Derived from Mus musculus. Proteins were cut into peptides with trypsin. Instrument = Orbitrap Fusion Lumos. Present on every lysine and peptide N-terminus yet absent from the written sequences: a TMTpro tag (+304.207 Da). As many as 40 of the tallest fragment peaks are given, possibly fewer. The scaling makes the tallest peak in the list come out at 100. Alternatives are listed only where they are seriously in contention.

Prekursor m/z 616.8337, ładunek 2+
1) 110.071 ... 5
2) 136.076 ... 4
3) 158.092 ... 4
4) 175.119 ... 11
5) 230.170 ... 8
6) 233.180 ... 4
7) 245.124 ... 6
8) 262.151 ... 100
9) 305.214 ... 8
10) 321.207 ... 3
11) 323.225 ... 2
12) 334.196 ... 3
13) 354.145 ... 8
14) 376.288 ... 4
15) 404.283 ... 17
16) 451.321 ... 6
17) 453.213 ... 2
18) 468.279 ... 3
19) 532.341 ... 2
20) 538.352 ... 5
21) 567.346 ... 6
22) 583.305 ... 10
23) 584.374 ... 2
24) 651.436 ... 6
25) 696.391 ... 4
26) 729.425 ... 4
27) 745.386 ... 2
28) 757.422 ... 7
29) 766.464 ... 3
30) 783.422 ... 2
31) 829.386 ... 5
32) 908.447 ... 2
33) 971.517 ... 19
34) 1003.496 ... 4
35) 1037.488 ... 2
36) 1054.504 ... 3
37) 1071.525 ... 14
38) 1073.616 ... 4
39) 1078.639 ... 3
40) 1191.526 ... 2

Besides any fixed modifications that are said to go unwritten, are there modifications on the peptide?
Yes: oxidation to kynurenine on W3.

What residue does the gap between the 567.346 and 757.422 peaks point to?
Peak-to-peak difference 190.076; matches tryptophan (W) with oxidation to kynurenine, residue mass 190.074.

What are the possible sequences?
VYW[Trp->Kynurenin]VDSR [fairly high, 90%]

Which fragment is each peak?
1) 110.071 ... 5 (unknown)
2) 136.076 ... 4 (immonium Y)
3) 158.092 ... 4 (y1-NH3)
4) 175.119 ... 11 (y1)
5) 230.170 ... 8 (unknown)
6) 233.180 ... 4 (unknown)
7) 245.124 ... 6 (y2-NH3)
8) 262.151 ... 100 (y2)
9) 305.214 ... 8 (intact tag)
10) 321.207 ... 3 (unknown)
11) 323.225 ... 2 (unknown)
12) 334.196 ... 3 (unknown)
13) 354.145 ... 8 (YW[Trp->Kynurenin] internal)
14) 376.288 ... 4 (a1)
15) 404.283 ... 17 (b1)
16) 451.321 ... 6 (unknown)
17) 453.213 ... 2 (YW[Trp->Kynurenin]V internal)
18) 468.279 ... 3 (unknown)
19) 532.341 ... 2 (unknown)
20) 538.352 ... 5 (unknown)
21) 567.346 ... 6 (b2)
22) 583.305 ... 10 (unknown)
23) 584.374 ... 2 (unknown)
24) 651.436 ... 6 (unknown)
25) 696.391 ... 4 (unknown)
26) 729.425 ... 4 (a3)
27) 745.386 ... 2 (unknown)
28) 757.422 ... 7 (b3)
29) 766.464 ... 3 (unknown)
30) 783.422 ... 2 (unknown)
31) 829.386 ... 5 (y6)
32) 908.447 ... 2 (unknown)
33) 971.517 ... 19 (b5)
34) 1003.496 ... 4 (unknown)
35) 1037.488 ... 2 (unknown)
36) 1054.504 ... 3 (unknown)
37) 1071.525 ... 14 (unknown)
38) 1073.616 ... 4 (unknown)
39) 1078.639 ... 3 (unknown)
40) 1191.526 ... 2 (unknown)

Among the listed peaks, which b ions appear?
b1, b2, b3 and b5.

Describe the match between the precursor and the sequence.
That is an error of +0.5 ppm, since the calculated m/z is 616.8334.

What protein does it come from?
Low-density lipoprotein receptor-related protein 2 (Lrp2, A2ARV4), residues 570 to 576.

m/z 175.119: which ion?
m/z 175.119, ion y1, the last residue (R), charge 1+.